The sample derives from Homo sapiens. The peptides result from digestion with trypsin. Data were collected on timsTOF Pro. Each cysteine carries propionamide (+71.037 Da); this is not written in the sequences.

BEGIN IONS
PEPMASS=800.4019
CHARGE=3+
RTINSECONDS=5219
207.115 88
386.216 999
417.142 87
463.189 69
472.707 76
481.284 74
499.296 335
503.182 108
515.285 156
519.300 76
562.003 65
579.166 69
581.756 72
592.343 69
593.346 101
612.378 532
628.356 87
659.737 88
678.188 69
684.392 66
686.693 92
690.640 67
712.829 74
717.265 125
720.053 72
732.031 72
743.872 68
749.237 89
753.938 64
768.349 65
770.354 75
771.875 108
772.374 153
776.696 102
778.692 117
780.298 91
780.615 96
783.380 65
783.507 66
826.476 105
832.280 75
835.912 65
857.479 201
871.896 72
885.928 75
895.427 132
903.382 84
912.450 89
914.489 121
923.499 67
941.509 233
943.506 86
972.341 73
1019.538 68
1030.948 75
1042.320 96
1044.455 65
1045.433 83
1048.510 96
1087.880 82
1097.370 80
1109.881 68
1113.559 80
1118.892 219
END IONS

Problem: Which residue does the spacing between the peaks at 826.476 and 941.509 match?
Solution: The gap amounts to 115.033; the matching residue is aspartate (D) at residue mass 115.027.

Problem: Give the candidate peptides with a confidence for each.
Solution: QATLTLTQGPSCWDDVLIPNR (prob. 99%)

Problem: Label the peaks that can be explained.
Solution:
386.216 → y3
612.378 → y5
499.296 → y4
941.509 → y8
857.479 → b8
515.285 → b5
772.374 → y13^2+i
914.489 → b9
771.875 → y13^2
826.476 → y7
628.356 → b6
417.142 → int WDD
923.499 → y8-H2O
835.912 → y14^2

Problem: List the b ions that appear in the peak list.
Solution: b5, b6, b8 and b9.

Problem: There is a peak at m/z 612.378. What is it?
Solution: Ion: y5. m/z: 612.378. Corresponds to the last 5 residues (LIPNR), charge 1+.

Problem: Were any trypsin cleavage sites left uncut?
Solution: Zero.

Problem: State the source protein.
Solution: E3 ubiquitin-protein ligase parkin (PRKN, O60260), residues 171 to 191.